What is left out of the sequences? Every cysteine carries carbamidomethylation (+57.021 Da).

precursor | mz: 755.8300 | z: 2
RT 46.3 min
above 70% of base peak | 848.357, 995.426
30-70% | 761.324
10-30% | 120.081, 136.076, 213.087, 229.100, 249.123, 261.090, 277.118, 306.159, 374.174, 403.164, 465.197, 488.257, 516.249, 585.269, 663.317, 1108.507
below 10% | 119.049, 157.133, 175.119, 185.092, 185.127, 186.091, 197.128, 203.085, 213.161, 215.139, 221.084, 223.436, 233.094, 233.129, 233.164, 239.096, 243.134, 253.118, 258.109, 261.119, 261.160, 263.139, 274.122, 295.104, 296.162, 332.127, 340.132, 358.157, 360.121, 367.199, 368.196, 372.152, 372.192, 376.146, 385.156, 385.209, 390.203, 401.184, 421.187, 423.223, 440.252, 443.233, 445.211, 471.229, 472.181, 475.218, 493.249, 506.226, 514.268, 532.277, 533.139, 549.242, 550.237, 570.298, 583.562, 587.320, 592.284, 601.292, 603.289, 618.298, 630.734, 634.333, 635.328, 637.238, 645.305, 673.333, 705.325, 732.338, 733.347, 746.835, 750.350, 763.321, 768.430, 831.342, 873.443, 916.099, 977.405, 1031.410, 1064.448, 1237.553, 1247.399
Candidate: AAMELFSPDQDMR
Est. probability: 0.90
Chemical formula: C63H99N17O22S2
Precursor mass error: -9.1 ppm
Share of listed intensity explained: 67%
Protein match: Uteroglobin (SCGB1A1, P11684)
Species: Homo sapiens
Stretches of unproven order: A1-M3, P8-D9
Peaks accounted for:
m/z 175.119: y_1
m/z 306.159: y_2
m/z 421.187: y_3
m/z 549.242: y_4
m/z 761.324: y_6
m/z 848.357: y_7
m/z 995.426: y_8
m/z 1108.507: y_9
m/z 1237.553: y_10
m/z 274.122: b_3
m/z 403.164: b_4
m/z 516.249: b_5
m/z 663.317: b_6
m/z 750.350: b_7
m/z 385.156: b_4-18
m/z 645.305: b_6-18
m/z 732.338: b_7-18
m/z 488.257: a_5
m/z 746.835: p-18^2+
m/z 185.092: int. SP
m/z 203.085: int. AM
m/z 213.087: int. PD
m/z 215.139: int. EL-28
m/z 233.094: int. ME-28
m/z 233.164: int. LF-28
m/z 243.134: int. EL
m/z 261.090: int. ME
m/z 261.160: int. LF
m/z 332.127: int. AME
m/z 372.192: int. ELF-18
m/z 374.174: int. MEL
m/z 390.203: int. ELF
m/z 445.211: int. AMEL
m/z 120.081: imm(F)

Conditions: The sample was prepared from Homo sapiens. Acquired with HCD fragmentation.